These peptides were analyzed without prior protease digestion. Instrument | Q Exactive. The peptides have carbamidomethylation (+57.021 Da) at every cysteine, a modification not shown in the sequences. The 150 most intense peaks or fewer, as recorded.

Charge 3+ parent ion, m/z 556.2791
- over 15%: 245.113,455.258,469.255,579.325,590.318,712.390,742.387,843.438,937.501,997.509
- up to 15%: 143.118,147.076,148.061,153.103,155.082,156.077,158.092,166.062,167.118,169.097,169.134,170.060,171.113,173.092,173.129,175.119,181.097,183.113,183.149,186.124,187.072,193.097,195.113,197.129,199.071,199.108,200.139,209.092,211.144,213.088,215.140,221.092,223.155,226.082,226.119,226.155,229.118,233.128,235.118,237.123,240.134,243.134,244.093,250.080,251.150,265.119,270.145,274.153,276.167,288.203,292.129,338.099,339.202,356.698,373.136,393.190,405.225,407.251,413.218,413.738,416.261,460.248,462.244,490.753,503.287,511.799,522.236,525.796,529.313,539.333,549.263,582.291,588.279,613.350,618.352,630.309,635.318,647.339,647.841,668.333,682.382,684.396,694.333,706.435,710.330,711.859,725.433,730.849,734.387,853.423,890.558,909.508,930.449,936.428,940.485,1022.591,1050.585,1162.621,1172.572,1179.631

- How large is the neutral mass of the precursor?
  Neutral mass = 3 × (m/z − 1.00728) = 1665.815 Da.

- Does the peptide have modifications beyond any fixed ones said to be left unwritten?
  None.

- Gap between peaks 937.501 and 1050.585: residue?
  The distance between the peaks is 113.084, which fits the residue mass of leucine or isoleucine (L/I), 113.084.

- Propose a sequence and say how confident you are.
  HLRFSAPQIENEPE
ID confidence: 0.99
Other candidates: -

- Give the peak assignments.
  148.061 [y1] | 169.097 [internal AP] | 215.140 [internal IE-CO] | 223.155 [a2] | 226.082 [internal EN-H2O] | 226.119 [internal PQ] | 243.134 [internal IE] | 244.093 [internal EN] | 245.113 [y2] | 251.150 [b2] | 339.202 [internal PQI] | 356.698 [b6^2] | 373.136 [internal ENE] | 405.225 [b7^2] | 407.251 [b3] | 460.248 [b8-H2O^2] | 462.244 [internal RFSA] | 469.255 [b8^2] | 525.796 [b9^2] | 582.291 [internal PQIEN] | 590.318 [b10^2] | 647.339 [b11^2] | 684.396 [a6] | 711.859 [b12^2] | 712.390 [b6] | 909.508 [a8] | 937.501 [b8] | 1022.591 [a9] | 1050.585 [b9] | 1179.631 [b10]

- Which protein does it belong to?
  Interleukin-10 receptor subunit beta (Il10rb, Q61190, Mus musculus), residues 128 to 141 (other genes whose proteins hold it: 1).

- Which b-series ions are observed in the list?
  b2, b3, b6, b7, b8, b9, b10, b11 and b12.

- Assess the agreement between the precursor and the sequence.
  From the calculated m/z, 556.2776, an error of +2.6 ppm follows.